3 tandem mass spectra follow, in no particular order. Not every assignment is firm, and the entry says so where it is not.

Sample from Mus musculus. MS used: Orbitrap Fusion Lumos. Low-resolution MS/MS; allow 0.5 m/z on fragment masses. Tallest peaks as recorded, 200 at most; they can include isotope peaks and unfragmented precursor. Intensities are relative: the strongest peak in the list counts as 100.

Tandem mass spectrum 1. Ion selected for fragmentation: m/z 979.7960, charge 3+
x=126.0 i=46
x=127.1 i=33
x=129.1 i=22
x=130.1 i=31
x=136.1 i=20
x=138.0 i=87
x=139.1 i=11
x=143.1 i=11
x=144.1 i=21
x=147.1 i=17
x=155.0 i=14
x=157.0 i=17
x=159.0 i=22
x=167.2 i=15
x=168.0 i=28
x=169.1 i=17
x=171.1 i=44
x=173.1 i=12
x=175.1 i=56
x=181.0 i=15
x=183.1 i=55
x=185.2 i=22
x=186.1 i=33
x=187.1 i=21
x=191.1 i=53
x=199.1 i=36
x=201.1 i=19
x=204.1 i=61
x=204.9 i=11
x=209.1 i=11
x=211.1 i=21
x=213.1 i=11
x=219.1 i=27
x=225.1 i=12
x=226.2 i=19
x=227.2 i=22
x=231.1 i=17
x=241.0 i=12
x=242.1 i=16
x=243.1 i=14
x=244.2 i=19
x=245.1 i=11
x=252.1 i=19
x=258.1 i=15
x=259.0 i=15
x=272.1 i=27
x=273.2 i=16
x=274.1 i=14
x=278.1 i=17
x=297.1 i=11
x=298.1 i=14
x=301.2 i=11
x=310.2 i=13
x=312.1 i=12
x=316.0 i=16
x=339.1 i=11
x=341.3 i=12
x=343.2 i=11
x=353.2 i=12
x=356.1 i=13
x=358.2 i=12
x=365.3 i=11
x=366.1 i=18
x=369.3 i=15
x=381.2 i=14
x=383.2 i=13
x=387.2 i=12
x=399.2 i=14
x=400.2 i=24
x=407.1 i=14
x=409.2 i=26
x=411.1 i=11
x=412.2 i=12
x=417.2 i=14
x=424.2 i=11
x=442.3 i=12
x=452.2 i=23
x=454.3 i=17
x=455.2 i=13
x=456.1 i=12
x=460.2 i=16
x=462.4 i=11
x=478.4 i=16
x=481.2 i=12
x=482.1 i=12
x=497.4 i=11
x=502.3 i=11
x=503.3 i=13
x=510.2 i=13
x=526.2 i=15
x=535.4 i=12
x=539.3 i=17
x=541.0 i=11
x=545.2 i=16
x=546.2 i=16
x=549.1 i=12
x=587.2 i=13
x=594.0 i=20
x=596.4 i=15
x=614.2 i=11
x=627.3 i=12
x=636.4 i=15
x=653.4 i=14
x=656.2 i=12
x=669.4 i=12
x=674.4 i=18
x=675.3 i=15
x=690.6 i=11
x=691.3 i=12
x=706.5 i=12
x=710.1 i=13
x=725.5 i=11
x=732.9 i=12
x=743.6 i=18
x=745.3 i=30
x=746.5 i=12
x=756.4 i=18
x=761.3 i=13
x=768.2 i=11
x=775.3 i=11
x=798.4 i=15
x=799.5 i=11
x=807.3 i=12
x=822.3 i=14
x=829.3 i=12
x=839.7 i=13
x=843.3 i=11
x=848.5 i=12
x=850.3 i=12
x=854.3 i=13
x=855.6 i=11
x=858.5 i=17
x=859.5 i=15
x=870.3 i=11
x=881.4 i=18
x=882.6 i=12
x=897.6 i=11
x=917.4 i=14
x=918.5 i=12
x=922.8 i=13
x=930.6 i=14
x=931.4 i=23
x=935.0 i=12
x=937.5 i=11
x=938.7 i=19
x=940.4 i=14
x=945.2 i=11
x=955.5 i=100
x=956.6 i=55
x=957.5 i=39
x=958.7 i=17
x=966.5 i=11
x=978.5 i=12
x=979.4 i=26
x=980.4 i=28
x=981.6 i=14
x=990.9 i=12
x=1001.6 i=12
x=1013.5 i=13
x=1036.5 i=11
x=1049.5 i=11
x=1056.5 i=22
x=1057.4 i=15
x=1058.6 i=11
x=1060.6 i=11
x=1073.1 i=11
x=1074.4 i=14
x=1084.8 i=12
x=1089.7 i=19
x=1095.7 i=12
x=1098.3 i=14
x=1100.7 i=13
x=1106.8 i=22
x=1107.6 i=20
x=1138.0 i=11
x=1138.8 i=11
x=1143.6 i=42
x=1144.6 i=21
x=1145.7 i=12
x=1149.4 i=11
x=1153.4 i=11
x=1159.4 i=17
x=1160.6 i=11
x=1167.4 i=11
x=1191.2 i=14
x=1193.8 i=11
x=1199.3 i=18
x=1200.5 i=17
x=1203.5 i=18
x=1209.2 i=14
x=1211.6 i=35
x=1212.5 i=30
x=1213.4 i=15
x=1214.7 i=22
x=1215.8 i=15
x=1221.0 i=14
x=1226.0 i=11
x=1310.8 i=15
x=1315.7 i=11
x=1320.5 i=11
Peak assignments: no ion series assigned
Possible identities: unknown

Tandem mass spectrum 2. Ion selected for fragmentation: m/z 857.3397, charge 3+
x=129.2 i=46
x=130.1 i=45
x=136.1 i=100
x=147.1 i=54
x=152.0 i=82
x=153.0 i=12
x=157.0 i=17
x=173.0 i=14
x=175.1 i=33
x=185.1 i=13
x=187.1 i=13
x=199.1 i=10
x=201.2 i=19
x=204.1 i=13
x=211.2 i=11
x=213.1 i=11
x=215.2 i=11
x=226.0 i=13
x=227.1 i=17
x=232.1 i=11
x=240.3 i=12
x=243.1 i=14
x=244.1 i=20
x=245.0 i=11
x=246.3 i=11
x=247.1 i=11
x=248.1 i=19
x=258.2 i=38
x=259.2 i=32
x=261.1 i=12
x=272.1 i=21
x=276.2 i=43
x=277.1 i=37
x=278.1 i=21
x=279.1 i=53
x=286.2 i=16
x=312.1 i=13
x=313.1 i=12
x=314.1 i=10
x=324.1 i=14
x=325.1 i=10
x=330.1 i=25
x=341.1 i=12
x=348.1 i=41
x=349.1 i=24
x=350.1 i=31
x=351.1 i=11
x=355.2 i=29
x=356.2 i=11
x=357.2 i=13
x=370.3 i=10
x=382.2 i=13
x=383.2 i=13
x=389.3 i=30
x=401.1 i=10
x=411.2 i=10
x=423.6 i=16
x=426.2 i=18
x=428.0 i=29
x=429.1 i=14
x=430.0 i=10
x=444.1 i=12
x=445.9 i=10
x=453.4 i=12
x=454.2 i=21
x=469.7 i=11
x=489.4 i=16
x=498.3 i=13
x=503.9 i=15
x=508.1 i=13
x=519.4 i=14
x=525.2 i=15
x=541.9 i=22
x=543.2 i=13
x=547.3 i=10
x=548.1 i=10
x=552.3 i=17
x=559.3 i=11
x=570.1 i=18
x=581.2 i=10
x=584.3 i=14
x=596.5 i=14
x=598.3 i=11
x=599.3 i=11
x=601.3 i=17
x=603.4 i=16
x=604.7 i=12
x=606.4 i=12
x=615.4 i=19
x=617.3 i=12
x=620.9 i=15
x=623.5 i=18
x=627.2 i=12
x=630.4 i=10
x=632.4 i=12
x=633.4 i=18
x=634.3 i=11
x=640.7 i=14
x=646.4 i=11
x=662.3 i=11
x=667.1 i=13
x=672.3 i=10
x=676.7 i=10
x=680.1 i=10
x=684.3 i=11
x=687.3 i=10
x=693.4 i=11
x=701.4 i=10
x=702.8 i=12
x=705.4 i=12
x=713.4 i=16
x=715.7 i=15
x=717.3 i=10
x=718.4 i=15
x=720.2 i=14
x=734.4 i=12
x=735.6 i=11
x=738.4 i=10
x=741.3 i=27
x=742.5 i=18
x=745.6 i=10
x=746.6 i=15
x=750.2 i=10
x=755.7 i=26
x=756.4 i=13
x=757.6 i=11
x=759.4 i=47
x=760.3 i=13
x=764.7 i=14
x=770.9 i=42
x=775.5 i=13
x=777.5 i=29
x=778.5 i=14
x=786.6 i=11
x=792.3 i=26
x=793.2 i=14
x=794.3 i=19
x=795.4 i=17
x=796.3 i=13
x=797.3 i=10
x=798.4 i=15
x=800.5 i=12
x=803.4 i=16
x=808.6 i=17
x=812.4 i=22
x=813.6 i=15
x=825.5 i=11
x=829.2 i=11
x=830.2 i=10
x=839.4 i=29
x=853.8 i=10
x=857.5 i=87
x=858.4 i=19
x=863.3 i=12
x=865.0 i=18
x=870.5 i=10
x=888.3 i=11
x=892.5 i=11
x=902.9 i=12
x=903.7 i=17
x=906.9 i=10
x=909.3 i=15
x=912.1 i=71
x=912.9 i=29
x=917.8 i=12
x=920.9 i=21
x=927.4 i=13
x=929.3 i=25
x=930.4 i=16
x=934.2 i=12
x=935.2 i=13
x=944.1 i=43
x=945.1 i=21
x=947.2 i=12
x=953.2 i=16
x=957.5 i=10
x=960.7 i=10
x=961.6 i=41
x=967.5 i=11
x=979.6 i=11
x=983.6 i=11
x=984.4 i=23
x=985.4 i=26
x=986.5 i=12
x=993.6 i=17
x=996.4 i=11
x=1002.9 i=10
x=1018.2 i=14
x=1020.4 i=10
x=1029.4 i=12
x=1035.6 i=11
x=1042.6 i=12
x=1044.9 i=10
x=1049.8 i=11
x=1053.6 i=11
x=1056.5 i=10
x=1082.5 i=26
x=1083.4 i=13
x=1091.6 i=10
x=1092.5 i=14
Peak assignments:
147.1: y1 +K
276.2: y2 +E
389.3: y3 +L
603.4: y5 +DV
718.4: y6 +D
286.2: b2 +RE
552.3: b4 +S[+79.9663]V
258.2: a2
129.2: a1 or y1-H2O
Possible identities:
#1 RES[+79.9663]VVS[+79.9663]GDDRAEEDM[+15.9949]DDVLEK | 99%
Mods: phosphorylation on S3, phosphorylation on S6 and oxidation on M15 | Bonds covered: 7 of 20

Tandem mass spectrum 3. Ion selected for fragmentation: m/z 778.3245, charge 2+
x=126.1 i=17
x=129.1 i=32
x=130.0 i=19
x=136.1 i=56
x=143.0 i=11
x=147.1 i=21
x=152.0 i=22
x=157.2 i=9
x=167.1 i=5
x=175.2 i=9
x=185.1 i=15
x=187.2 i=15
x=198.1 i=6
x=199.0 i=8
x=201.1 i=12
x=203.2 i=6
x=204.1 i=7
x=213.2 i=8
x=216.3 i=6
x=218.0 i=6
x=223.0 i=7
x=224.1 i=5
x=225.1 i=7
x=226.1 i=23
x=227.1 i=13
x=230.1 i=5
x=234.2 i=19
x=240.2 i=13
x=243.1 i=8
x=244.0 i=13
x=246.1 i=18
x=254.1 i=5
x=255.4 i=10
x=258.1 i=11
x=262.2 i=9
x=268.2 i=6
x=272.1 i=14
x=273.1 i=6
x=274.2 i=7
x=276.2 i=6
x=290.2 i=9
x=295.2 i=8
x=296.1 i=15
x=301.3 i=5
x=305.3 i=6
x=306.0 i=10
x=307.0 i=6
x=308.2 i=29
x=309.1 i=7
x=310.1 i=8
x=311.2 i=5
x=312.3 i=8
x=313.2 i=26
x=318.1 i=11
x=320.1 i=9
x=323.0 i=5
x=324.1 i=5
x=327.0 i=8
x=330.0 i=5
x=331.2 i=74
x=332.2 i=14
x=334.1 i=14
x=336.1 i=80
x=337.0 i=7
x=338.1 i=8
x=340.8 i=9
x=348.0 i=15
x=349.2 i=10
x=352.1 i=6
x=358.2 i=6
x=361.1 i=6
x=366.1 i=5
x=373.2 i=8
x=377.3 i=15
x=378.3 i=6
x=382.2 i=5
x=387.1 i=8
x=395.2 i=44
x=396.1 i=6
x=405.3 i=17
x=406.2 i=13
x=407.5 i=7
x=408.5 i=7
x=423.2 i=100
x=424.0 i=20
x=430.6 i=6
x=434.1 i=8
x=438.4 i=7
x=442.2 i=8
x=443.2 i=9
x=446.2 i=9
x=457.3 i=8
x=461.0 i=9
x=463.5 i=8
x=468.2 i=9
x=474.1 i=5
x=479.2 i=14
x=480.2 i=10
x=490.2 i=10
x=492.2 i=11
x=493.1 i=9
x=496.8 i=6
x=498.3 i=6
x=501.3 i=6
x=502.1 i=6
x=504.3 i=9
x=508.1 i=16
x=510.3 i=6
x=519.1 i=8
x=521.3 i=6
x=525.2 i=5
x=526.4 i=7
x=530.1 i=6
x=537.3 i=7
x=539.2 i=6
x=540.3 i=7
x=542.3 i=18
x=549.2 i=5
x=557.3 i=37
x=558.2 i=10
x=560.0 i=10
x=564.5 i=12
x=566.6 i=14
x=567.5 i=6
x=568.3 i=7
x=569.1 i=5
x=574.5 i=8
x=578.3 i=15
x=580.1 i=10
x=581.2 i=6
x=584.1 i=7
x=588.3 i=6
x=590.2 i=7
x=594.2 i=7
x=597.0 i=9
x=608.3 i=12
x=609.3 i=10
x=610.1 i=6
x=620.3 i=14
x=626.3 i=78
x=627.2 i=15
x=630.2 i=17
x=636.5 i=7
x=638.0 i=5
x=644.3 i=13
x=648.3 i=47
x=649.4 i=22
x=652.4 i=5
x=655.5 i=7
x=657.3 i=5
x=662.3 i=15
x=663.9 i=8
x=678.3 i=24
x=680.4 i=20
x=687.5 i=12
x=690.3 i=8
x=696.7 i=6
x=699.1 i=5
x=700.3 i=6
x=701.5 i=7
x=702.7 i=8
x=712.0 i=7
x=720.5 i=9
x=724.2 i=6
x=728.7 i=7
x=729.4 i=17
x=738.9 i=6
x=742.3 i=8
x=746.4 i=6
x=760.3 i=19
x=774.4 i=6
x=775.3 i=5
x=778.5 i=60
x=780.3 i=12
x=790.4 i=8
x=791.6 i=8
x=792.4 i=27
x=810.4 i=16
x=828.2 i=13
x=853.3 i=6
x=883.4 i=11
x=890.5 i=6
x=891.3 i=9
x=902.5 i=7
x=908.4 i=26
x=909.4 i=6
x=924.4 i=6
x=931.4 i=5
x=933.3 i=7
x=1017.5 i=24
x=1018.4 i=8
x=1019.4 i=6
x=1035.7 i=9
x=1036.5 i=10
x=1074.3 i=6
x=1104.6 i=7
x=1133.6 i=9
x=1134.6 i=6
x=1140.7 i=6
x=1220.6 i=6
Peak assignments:
147.1: y1 +K
234.2: y2 +S
331.2: y3 +P
557.3: y5 +PE
644.3: y6 +S
908.4: y8 +PS[+79.9663]
1036.5: y9 +Q
1133.6: y10 +P
1220.6: y11 +S
199.0: b2 +[-17.0265]-QS
336.1: b3 +H
423.2: b4 +S
648.3: b6 +PQ
129.1: y1-H2O
313.2: y3-H2O
442.2: y4-H2O
443.2: y4-NH3
540.3: y5-NH3
626.3: y6-H2O
810.4: y8-H3PO4
891.3: y8-NH3
318.1: b3-H2O
502.1: b5-H2O
630.2: b6-H2O
308.2: a3
395.2: a4
492.2: a5
620.3: a6
729.4: parent-H3PO4++
424.0: b4 M+1
558.2: y5 M+1
627.2: y6-H2O M+1
649.4: b6 M+1
909.4: y8 M+1
1134.6: y10 M+1
Possible identities:
#1 [-17.0265]-QSHSPQPS[+79.9663]SPEPSK | 95%
Mods: cyclisation to pyroglutamate on the N-terminus and phosphorylation on S8 | Bonds covered: 10 of 13